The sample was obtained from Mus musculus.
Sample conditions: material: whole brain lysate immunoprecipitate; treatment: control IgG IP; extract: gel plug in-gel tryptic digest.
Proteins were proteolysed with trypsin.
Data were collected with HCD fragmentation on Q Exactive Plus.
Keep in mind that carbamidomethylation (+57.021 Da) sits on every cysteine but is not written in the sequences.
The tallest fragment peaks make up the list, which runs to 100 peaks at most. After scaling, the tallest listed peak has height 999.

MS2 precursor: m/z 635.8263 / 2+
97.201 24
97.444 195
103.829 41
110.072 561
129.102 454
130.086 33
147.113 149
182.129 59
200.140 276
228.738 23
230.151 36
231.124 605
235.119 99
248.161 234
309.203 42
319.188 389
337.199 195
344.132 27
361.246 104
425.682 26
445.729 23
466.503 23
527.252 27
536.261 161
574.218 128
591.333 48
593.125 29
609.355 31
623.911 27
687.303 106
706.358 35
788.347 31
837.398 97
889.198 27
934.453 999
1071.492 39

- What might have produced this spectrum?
  AKHPMDTEITK
Reliability: secure, 99%

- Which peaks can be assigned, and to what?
  110.072 H immonium | 129.102 y1-H2O | 130.086 y1-NH3 | 147.113 y1 | 182.129 b2-H2O | 200.140 b2 | 230.151 y2-H2O | 235.119 int HP | 248.161 y2 | 309.203 a3 | 319.188 b3-H2O | 337.199 b3 | 361.246 y3 | 527.252 y9-H2O 2+ | 536.261 y9 2+ | 574.218 int PMDTE | 591.333 y5 | 687.303 int PMDTEI | 706.358 y6 | 837.398 y7 | 934.453 y8